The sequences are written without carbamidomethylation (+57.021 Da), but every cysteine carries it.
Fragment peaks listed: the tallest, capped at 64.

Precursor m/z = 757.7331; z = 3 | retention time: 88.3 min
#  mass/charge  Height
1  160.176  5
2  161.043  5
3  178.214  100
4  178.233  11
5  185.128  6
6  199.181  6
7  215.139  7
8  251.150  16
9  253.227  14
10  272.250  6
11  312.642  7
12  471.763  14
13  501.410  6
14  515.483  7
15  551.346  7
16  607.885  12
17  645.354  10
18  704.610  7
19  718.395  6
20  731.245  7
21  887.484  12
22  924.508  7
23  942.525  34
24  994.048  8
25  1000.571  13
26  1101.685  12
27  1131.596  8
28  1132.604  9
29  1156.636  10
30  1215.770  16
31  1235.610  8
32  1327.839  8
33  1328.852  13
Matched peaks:
ion	m/z
y5+	645.354
y7+	887.484
y8+	1000.571
y9+	1131.596
b2+	251.150
y9+ isotope	1132.604
Peptide: LHSVCTLSK[+114.0429]MLEILEQQK [0.90]
Elemental formula: C97H167N27O31S2
Theoretical neutral mass: 2270.1763 Da
Precursor mass error: +0.5 ppm
Protein match: Uridine 5'-monophosphate synthase (UMPS, P11172)
Taxon: Homo sapiens
Order taken from the database: L1-H2, S3-K9, E12-I13, L14-K18

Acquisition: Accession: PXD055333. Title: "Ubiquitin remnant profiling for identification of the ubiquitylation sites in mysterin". The sample is from Homo sapiens. Experimental condition: strain: HEK293T; material: cells; extract: K-ε-GG ubiquitin remnant peptide enrichment. The peptides come from proteins digested with trypsin. Fragment spectra were generated by HCD and measured on Orbitrap Fusion Lumos.